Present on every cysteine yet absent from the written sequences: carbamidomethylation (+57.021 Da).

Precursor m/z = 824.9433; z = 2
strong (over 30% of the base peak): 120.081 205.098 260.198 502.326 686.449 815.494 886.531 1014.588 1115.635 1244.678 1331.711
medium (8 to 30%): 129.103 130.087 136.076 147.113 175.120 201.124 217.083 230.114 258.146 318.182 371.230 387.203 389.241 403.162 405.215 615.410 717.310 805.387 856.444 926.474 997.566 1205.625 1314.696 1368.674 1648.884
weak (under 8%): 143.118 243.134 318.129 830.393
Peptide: FGISETQAEAILELK
P(correct): 99%
PTMs: none | Formula: C74H121N17O25 | Calculated mass: 1647.8720 Da | Precursor mass error: +0.1 ppm | Matched intensity: 88% | Bond coverage: 13 of 14 | Residues whose order the peaks leave open: F1-G2
Fragment assignments: {"120.081": "imm F", "129.103": "y1-H2O", "130.087": "y1-NH3", "147.113": "y1", "201.124": "int IS", "205.098": "b2", "217.083": "int SE", "230.114": "int TQ", "243.134": "int LE", "258.146": "int GIS", "260.198": "y2", "318.129": "int SET", "318.182": "b3", "371.230": "y3-H2O", "387.203": "b4-H2O", "389.241": "y3", "405.215": "b4", "502.326": "y4", "615.410": "y5", "686.449": "y6", "815.494": "y7", "886.531": "y8", "997.566": "y9-NH3", "1014.588": "y9", "1115.635": "y10", "1244.678": "y11", "1314.696": "y12-NH3", "1331.711": "y12", "1648.884": "parent"}

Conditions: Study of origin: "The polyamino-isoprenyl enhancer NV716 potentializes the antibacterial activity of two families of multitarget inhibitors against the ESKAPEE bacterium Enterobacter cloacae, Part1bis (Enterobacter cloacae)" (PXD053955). The biological material was derived from Enterobacter cloacae. Recorded for this sample: strain: ATCC 23355; material: cell lysate; extract: streptavidin enrichment of click-labelled proteins. The peptides result from digestion with trypsin. Analysis was carried out on Q Exactive Plus. Fragment peaks have been charge-reduced to 1+ wherever their charge could be determined.